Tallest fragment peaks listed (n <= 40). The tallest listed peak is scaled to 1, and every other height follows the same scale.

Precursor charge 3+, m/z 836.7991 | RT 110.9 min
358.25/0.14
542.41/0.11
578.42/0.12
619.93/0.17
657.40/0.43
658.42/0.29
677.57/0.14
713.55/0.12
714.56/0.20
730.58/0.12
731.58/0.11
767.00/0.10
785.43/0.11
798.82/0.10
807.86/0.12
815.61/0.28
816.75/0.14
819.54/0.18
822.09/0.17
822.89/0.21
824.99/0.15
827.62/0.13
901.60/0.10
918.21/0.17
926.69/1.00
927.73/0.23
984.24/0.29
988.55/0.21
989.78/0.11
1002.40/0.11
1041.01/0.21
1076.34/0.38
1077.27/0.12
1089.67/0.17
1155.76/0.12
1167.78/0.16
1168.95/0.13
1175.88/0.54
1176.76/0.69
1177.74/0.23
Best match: [TMT6plex]-QALN[Deamidated]GLSQLTYTSGNPTK[TMT6plex]R, 99%
Mods: a TMT 6/10/11-plex tag on the N-terminus, deamidation on N4 and a TMT 6/10/11-plex tag on K18
Elemental formula: C103[13C]8H184N28[15N]2O35
Monoisotopic mass: 2507.3749 Da
Bond coverage: 11 of 18
Protein's organism: Homo sapiens
Residues the ladder does not order: L6-L9, T10-Y11, G14-N15, P16-K18
Fragment assignments: 358.25 (b1) | 542.41 (b3) | 578.42 (b9^2+) | 619.93 (b10-H2O^2+) | 657.40 (b4) | 677.57 (y10^2+) | 714.56 (b5) | 730.58 (y4) | 827.62 (b6 or y5-NH3) | 901.60 (y6) | 926.69 (y15^2+) | 984.24 (y16^2+) | 988.55 (y7) | 1041.01 (y17^2+) | 1076.34 (y18^2+) | 1089.67 (y8) | 1155.76 (b9) | 1167.78 (b18^2+)

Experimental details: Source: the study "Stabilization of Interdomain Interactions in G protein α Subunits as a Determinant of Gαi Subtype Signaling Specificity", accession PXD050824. The material is from Homo sapiens. Proximity-labeling proteomics compared the interaction partners of the closely related G protein subunits Gαi1 and Gαi2 to explain why Gαi1 engages targets such as PDZ-RhoGEF more strongly. Labeled proteins were digested on bead, multiplexed with TMT 11-plex and fractionated, so each run mixes all conditions. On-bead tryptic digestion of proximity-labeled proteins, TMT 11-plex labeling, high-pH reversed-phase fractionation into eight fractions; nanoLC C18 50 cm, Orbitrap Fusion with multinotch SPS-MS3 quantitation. The protease here was trypsin. Instrument = Orbitrap Fusion; fragmentation = CID. Low-resolution MS/MS; allow 0.5 m/z on fragment masses.